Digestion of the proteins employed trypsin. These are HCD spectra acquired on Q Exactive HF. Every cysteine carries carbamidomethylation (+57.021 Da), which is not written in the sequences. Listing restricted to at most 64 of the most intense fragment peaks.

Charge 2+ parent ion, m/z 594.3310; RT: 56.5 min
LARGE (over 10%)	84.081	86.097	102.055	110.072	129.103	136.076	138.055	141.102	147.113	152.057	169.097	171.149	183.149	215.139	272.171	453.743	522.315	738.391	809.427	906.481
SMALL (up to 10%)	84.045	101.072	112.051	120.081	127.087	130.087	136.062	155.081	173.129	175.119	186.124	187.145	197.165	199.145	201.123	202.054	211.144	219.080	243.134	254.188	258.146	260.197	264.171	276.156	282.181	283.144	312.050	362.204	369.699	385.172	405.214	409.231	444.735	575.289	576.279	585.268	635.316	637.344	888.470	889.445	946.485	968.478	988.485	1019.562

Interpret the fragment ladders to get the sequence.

In neutral form, the 2+ precursor at m/z 594.3310 has a mass of 1186.647 Da.

y ladder, starting at 19.018 for water plus a proton, read from the C-terminus:
y1 175.119: +156.101 = R
y2 272.171: +97.052 = P
y3 409.231: +137.060 = H
y4 522.315: +113.084 = L/I
y5 637.344: +115.029 = D
y6 738.391: +101.047 = T
y7 809.427: +71.036 = A
y8 906.481: +97.054 = P
y9 1019.562: +113.081 = L/I
Remaining mass between the last y ion and MH+: 168.09 = a mass that would fit A + P

b series, read from the N-terminus, starting from a proton (1.007):
b2 169.097: +168.090 = a mass that would fit A + P
b3 282.181: +113.084 = L/I

Result: [gap 168.090]LPATDLHPR, incomplete where a mass is shown. Read L as L or I.

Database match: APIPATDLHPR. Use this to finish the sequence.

Gap 168.090 -> AP (168.090)
The peptide's calculated mass is 1186.646 Da.

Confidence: 99%
Peaks accounted for: 175.119 (y1), 272.171 (y2), 409.231 (y3), 522.315 (y4), 637.344 (y5), 738.391 (y6), 369.699 (y6++), 809.427 (y7), 405.214 (y7++), 906.481 (y8), 453.743 (y8++), 1019.562 (y9), 169.097 (b2), 282.181 (b3), 888.470 (y8-H2O), 889.445 (y8-NH3), 444.735 (y8-H2O++), 264.171 (b3-H2O), 141.102 (a2), 254.188 (a3), 183.149 (int PI-CO), 211.144 (int PI), 385.172 (int PATD), 635.316 (int PATDLH), 86.097 (imm. L/I), 110.072 (imm. H)